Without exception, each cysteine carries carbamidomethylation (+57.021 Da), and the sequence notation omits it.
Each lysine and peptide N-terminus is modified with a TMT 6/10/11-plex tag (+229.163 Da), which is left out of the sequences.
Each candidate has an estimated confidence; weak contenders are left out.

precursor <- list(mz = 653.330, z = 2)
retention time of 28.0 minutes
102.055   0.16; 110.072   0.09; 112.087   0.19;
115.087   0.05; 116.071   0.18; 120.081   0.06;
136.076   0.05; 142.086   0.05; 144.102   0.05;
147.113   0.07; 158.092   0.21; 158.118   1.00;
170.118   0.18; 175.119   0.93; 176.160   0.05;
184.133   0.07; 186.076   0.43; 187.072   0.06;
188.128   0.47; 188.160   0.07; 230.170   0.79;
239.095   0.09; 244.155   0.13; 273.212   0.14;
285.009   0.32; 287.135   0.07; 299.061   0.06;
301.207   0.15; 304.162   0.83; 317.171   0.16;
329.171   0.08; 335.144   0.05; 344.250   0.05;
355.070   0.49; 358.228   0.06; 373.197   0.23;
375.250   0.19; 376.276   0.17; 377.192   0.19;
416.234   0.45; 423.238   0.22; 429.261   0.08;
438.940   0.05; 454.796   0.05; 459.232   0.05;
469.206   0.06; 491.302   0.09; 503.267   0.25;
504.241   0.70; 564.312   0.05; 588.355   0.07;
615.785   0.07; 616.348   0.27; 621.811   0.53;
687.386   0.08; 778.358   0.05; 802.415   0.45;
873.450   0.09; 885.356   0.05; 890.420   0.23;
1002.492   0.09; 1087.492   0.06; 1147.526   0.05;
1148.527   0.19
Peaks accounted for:
m/z 175.119: y1 +R
m/z 304.162: y2 +E
m/z 504.241: y4 +AE
m/z 890.420: y8
m/z 301.207: b1 +A
m/z 416.234: b2 +D
m/z 503.267: b3 +S
m/z 616.348: b4 +L
m/z 687.386: b5 +A
m/z 802.415: b6 +D
m/z 873.450: b7 +A
m/z 1002.492: b8 +E
m/z 158.092: y1-NH3
m/z 287.135: y2-NH3
m/z 273.212: a1
m/z 588.355: a4
m/z 102.055: imm(E)
m/z 112.087: imm(R-NH3)
m/z 230.170: intact tag
Leading candidate: ADSLADAEER
Reliability: 0.99
Mods: only the fixed ones; Calculated mass: 1304.6411 Da; Share of listed intensity explained: 47%; Precursor neutral mass: 1304.645 Da; Order not fixed by the main ion series: none

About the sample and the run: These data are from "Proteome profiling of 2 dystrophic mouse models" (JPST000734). Species: Mus musculus. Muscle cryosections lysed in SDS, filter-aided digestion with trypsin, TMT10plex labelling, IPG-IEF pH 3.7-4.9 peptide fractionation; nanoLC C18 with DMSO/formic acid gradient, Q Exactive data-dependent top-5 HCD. Conditions of this sample: strain: C57BL/6 background; material: tibialis anterior muscle; health: mixed: healthy and Duchenne muscular dystrophy models; multiplexed genotypes: wild type, mdx, mdx52 (3 mice each); fraction: IEF fraction 08. Digestion enzyme: trypsin. Run on Q Exactive, fragmented with HCD.